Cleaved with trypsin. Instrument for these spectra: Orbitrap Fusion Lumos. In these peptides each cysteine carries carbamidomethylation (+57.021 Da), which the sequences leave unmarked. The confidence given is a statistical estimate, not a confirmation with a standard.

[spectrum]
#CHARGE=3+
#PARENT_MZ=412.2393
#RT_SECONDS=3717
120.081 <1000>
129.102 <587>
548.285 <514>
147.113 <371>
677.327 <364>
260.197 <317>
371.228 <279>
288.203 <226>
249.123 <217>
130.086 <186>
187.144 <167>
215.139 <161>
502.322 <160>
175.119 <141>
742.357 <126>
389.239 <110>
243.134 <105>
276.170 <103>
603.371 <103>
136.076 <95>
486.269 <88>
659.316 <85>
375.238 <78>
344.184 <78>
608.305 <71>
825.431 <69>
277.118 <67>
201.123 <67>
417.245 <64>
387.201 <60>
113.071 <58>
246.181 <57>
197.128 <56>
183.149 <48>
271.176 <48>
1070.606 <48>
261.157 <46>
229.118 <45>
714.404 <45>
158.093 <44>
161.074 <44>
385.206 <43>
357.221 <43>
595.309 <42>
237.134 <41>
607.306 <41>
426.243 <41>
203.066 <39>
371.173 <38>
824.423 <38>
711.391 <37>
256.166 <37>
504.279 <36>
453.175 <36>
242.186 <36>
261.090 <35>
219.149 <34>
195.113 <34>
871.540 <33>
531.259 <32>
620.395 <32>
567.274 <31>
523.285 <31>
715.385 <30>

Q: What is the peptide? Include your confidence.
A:
1) FKVEQTLELK - 99%

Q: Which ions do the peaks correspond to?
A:
  120.08 F immonium
  129.10 y1-H2O
  147.11 y1
  260.20 y2
  371.23 y3-H2O
  130.09 y1-NH3
  502.32 y4
  389.24 y3
  276.17 b2
  603.37 y5
  486.27 b4-H2O
  375.24 b3
  344.18 TLE internal
  714.40 y6-NH3
  504.28 b4
  242.19 y2-H2O

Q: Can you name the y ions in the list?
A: y1, y2, y3, y4 and y5.

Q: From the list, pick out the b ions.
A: b2, b3 and b4.

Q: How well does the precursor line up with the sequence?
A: The m/z should be 412.2396 in theory, so the error is -0.7 ppm.